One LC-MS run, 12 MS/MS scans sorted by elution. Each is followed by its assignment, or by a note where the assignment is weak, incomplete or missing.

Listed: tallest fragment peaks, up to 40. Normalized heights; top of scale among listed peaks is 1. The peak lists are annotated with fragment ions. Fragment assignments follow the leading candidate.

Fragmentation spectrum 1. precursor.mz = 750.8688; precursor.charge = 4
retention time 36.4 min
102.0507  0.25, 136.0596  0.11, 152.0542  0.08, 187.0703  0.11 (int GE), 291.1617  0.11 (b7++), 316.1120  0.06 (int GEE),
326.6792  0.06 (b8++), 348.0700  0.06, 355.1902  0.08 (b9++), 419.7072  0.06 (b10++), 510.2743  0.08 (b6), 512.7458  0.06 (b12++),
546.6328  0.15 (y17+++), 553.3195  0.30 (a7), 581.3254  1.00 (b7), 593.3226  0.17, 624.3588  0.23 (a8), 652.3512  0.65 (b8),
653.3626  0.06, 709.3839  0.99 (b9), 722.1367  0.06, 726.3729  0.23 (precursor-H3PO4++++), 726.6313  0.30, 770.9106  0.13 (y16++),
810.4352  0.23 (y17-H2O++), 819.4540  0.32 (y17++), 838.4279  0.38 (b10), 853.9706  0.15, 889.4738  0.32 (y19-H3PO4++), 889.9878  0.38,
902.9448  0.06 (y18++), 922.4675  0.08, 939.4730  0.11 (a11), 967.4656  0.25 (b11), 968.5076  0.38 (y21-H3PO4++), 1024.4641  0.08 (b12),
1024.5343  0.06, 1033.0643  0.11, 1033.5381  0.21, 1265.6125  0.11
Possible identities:
- RPGAGAAAGEEGTAS[Phospho]PGGTTPSRPRPGASTAK: 55%
- RPGAGAAAGEEGTASPGGTT[Phospho]PSRPRPGASTAK: 10%
- RPGAGAAAGEEGTASPGGTTPSRPRPGAS[Phospho]TAK: 5%
- RPGAGAAAGEEGTASPGGTTPSRPRPGAST[Phospho]AK: 5%
These differ only in where the modification sits.
Neutral mass: 2999.446 Da

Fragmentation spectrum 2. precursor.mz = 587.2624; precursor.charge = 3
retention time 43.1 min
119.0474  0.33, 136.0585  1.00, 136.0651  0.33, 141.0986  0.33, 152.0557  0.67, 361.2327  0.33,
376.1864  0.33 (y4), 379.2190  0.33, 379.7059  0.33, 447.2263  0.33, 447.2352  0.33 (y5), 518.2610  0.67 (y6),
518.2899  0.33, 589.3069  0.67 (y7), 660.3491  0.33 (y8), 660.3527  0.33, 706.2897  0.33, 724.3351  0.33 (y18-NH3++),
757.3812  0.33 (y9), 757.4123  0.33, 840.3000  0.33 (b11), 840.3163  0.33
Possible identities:
- S[Phospho]GAGGGSGSAAYPAAAAGSGR: 30%
- SGAGGGSGS[Phospho]AAYPAAAAGSGR: 25%
- SGAGGGS[Phospho]GSAAYPAAAAGSGR: 25%
These differ only in where the modification sits.
Source protein: Uncharacterized protein (CHLRE_12g500400v5, A0A2K3D3B3)
Location: 298-318
Species: Chlamydomonas reinhardtii
Neutral mass: 1758.765 Da

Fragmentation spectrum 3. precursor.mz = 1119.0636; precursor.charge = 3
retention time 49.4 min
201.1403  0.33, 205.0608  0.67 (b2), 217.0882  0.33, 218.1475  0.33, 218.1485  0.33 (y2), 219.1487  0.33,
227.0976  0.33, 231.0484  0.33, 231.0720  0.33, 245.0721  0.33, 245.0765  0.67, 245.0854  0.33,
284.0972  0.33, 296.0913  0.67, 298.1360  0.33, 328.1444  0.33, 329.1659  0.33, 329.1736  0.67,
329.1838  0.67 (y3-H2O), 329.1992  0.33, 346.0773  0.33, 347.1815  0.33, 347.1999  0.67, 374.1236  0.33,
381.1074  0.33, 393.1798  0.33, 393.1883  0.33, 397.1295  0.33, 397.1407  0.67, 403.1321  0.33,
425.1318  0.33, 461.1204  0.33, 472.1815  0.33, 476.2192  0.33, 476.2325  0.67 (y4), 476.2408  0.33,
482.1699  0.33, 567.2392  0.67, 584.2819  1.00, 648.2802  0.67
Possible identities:
- M[Oxidation]GT[Phospho]NDLPETTDDEEGDDDDDDDEDEEEAK: 35%
- M[Oxidation]GTNDLPET[Phospho]TDDEEGDDDDDDDEDEEEAK: 10%
- M[Oxidation]GTNDLPETT[Phospho]DDEEGDDDDDDDEDEEEAK: 10%
These differ only in where the modification sits.
Neutral mass: 3354.169 Da

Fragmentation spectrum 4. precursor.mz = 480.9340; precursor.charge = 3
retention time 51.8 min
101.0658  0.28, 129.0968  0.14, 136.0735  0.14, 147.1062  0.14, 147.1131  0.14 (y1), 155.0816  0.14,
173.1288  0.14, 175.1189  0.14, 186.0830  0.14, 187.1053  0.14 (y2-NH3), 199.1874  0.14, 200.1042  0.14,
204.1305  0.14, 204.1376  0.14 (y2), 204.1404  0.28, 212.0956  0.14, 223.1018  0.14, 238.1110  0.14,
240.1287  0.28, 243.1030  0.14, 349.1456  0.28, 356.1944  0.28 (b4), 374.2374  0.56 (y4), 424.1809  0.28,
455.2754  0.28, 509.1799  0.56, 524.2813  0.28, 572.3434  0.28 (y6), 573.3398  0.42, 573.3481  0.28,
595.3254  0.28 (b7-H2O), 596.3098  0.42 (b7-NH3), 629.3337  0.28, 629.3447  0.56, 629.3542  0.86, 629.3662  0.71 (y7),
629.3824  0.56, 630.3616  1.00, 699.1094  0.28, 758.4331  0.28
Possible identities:
- LGANVASAQGPTGLGK: 90%
Modified residues: none
Calculated mass: 1439.7732 Da
Source protein: Photosystem II CP43 reaction center protein (psbC, P10898)
Location: 312-327
Species: Chlamydomonas reinhardtii
Neutral mass: 1439.780 Da

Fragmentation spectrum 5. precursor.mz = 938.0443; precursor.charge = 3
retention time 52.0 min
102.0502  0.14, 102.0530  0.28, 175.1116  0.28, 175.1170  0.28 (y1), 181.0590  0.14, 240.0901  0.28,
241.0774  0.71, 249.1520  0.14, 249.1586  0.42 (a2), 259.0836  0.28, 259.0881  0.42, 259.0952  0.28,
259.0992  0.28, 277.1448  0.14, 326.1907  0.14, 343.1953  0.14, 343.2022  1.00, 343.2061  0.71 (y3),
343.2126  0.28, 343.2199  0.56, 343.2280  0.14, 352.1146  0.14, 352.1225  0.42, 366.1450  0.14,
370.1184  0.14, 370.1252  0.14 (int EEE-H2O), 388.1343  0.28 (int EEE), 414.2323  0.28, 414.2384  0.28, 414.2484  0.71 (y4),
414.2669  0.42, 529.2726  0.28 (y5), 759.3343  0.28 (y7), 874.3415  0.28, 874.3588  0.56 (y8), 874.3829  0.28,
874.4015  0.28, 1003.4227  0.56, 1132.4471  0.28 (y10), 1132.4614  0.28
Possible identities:
- YLAEGAGDEEEEEEEEEDDDDAPAR: 90%
Modified residues: none
Calculated mass: 2811.0639 Da
Neutral mass: 2811.111 Da

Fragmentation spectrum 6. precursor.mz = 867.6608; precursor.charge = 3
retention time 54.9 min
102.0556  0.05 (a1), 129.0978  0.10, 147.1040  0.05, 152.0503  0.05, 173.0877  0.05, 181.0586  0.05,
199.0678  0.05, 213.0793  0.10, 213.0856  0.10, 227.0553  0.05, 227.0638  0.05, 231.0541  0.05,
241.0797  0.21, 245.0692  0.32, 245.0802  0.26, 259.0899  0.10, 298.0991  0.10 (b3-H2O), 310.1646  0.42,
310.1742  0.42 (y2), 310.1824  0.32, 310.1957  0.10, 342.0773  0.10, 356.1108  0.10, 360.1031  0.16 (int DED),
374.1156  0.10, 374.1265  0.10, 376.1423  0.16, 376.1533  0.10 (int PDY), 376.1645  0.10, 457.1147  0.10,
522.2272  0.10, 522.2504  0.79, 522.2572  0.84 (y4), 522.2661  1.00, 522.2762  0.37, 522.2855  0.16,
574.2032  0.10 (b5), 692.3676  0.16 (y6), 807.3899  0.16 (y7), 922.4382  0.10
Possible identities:
- EADEEDEEEDEDDEDDGIPDYK: 60%
Neutral mass: 2599.961 Da

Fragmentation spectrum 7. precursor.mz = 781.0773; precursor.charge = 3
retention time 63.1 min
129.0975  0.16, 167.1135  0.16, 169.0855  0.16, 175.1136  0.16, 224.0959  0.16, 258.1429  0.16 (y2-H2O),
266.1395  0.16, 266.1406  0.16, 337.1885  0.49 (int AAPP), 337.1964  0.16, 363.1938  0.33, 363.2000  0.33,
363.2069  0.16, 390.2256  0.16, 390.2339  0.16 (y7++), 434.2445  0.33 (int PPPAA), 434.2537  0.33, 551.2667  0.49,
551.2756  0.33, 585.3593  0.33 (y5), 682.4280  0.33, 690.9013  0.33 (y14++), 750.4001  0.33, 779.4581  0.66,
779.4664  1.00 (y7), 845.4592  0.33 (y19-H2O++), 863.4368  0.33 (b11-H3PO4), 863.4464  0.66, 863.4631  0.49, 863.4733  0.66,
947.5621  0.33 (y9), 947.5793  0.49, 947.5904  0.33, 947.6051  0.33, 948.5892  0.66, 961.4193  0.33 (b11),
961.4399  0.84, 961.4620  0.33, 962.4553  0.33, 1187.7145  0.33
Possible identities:
- [Acetyl]-AAKPGS[Phospho]AGGAAPPPAAPAPPPVLEK: 50%
- AAK[Acetyl]PGS[Phospho]AGGAAPPPAAPAPPPVLEK: 10%
These differ only in where the modification sits.
Neutral mass: 2340.210 Da

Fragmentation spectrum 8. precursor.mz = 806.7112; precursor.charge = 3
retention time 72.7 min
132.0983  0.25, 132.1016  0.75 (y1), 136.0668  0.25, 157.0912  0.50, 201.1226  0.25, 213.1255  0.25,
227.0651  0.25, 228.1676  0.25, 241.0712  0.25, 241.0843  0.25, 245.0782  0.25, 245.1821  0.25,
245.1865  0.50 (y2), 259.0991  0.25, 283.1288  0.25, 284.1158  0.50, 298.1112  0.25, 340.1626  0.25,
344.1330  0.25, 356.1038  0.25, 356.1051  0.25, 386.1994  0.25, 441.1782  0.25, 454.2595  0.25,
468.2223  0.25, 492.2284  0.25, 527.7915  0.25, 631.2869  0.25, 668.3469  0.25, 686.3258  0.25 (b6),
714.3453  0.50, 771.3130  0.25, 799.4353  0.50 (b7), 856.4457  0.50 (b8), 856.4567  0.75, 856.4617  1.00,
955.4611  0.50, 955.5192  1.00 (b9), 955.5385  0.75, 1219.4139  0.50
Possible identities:
- KIEEDALGVGSGGGGGGDDEEEDLL: 90%
Modified residues: none
Calculated mass: 2417.0718 Da
Source protein: Uncharacterized protein (CHLRE_02g099150v5, A8I1Y7)
Location: 279-303
Species: Chlamydomonas reinhardtii
Neutral mass: 2417.112 Da

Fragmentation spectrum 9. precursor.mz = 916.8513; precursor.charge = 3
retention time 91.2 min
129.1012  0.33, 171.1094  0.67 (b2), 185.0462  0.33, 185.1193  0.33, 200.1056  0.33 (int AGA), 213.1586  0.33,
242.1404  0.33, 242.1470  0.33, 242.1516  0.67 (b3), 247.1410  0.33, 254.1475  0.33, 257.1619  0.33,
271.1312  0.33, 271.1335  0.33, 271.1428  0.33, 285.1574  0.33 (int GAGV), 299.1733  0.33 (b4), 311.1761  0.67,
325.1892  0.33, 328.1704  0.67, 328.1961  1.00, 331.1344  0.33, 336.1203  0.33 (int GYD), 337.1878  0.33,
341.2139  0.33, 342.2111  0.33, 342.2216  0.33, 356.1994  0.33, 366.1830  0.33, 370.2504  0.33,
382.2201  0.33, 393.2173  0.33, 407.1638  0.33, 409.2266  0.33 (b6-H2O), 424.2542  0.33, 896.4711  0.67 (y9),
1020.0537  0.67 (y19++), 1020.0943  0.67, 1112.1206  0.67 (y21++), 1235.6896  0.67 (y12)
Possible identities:
- AVAGAGVLAGYDQLQVILLGKKYGSGEA: 60%
Neutral mass: 2747.532 Da

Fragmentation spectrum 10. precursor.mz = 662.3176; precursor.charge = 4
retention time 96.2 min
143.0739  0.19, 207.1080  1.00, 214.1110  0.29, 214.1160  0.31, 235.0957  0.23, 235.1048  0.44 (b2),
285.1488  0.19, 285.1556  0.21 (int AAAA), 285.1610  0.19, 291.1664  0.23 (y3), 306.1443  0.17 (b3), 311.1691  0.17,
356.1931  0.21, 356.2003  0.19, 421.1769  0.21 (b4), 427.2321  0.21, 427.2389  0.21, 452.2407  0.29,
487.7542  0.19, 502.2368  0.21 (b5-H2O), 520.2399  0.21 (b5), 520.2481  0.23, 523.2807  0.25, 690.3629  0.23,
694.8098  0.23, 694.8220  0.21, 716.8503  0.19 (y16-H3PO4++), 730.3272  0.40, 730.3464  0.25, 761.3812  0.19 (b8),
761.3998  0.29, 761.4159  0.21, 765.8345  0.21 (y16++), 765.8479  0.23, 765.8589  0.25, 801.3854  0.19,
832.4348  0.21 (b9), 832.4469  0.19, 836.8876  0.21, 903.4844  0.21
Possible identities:
- SFADVVAAAAAAAAAATGDRTSNS[Phospho]GAGSK: 25%
- SFADVVAAAAAAAAAATGDRTS[Phospho]NSGAGSK: 25%
- SFADVVAAAAAAAAAAT[Phospho]GDRTSNSGAGSK: 20%
- SFADVVAAAAAAAAAATGDRT[Phospho]SNSGAGSK: 15%
These differ only in where the modification sits.
Source protein: Uncharacterized protein (CHLRE_06g263250v5, A0A2K3DMT2)
Location: 3325-3353
Species: Chlamydomonas reinhardtii
Neutral mass: 2645.241 Da

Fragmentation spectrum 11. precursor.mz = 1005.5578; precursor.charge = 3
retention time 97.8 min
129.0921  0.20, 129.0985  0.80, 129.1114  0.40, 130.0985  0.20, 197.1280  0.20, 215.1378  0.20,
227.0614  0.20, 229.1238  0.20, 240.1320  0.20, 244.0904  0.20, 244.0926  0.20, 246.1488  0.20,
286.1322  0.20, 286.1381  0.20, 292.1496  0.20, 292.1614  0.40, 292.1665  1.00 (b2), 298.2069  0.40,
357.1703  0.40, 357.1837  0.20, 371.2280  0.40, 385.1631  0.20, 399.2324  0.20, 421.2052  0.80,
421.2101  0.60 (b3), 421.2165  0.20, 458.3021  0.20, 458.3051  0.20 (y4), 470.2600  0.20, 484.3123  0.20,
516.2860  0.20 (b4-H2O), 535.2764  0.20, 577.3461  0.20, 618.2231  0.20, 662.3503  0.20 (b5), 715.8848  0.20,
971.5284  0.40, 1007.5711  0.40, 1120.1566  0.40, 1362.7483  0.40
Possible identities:
- YKELQDIIAILGLDELSEEDRLIVAR: 60%
Neutral mass: 3013.652 Da

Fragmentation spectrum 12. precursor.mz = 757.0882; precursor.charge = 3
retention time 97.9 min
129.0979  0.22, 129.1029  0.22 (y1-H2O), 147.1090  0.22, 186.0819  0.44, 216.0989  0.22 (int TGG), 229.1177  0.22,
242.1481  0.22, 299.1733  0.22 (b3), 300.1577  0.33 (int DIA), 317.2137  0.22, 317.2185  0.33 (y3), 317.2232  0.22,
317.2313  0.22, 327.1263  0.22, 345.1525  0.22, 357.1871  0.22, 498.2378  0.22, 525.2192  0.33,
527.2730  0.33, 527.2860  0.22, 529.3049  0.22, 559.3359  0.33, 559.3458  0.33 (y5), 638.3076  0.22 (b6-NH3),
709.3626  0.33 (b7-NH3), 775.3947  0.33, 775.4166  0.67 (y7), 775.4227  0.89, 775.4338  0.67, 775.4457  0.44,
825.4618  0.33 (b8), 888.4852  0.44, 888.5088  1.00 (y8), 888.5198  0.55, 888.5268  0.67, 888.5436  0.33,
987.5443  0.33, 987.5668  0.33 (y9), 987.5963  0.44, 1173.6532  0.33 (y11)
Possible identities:
- ANLQDIAVLTGGEVISEELGLK: 90%
Modified residues: none
Calculated mass: 2268.2213 Da
Source protein: Mitochondrial chaperonin 60 (cpn60C, I2FKQ9)
Location: 314-335
Species: Chlamydomonas reinhardtii
Neutral mass: 2268.243 Da

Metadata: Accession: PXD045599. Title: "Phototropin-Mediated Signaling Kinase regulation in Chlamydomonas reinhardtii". The sample was obtained from Chlamydomonas reinhardtii. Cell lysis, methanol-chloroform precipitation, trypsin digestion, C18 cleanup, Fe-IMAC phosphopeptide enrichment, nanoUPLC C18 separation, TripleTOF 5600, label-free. Peptides were generated by digestion with trypsin. The mass spectrometer used for acquisition was TripleTOF 5600.